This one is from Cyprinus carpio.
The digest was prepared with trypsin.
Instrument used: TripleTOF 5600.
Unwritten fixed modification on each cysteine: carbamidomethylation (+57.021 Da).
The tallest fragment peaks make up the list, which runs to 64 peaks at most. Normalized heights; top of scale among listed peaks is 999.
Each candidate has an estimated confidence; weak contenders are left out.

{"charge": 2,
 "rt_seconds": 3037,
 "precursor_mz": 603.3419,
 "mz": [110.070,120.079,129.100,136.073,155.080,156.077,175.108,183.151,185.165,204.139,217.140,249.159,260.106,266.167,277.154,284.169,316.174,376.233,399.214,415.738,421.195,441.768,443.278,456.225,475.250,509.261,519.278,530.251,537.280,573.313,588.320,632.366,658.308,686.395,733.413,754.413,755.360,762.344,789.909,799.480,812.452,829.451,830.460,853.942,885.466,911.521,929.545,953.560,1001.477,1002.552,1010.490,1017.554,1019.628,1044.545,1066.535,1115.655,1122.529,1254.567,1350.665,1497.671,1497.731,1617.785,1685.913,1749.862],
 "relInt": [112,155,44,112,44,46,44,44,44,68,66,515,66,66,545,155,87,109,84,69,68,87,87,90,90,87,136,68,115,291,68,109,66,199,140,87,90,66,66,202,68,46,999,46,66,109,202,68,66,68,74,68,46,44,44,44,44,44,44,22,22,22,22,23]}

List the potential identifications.
YIVPTITVDGK (confident, 99%)

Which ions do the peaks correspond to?
519.278,y5
632.366,y6
733.413,y7
830.460,y8
415.738,y8(2+)
929.545,y9
277.154,b2
1002.552,b9
812.452,y8-18
911.521,y9-18
249.159,a2
136.073,Imm-Y

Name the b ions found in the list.
b2 and b9.

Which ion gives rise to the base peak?
m/z 830.460 is identified as y8, representing the last 8 residues (PTITVDGK), charge 1+.

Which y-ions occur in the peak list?
y5, y6, y7, y8 and y9.